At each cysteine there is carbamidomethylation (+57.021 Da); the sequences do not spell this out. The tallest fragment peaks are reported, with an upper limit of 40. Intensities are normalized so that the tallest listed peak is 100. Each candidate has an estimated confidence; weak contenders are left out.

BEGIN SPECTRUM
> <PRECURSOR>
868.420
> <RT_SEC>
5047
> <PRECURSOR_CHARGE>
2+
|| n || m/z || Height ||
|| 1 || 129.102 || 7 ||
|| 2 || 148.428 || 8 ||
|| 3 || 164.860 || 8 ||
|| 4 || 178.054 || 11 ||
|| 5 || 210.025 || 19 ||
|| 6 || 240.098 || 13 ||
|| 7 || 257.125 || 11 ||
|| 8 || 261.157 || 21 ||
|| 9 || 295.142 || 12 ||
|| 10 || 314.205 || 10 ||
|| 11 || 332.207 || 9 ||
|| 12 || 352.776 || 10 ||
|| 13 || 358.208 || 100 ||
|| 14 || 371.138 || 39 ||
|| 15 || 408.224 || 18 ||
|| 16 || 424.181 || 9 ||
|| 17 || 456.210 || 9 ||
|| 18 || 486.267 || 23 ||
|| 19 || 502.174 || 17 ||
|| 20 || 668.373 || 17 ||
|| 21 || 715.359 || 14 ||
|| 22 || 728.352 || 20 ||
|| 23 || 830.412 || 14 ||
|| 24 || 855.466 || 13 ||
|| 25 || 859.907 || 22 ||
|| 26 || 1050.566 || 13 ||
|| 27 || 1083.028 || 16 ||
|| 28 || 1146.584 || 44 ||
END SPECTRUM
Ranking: {"QQMMAGSFAGAAVGAPGGK": 0.90}
Modified residues: none; Calculated monoisotopic mass: 1734.8182 Da; Backbone bonds with an ion: 6 of 18; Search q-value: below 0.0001; Taxon: Caenorhabditis elegans; Neutral mass: 1734.825 Da; Stretches of unproven order: M3-A5, G6-F8, A9-V13, G14-A15, G17-K19
Marked peaks:
261.157 → y3
358.208 → y4
486.267 → y6
855.466 → y11
1146.584 → y14
257.125 → b2
129.102 → y1-H2O
240.098 → b2-NH3
371.138 → b3-NH3
502.174 → b4-NH3
859.907 → precursor-NH3++

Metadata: Sample origin: Caenorhabditis elegans. Sample conditions: material: whole worms; extract: tryptic digest of worm lysate. Digest: trypsin. The data come from Q Exactive.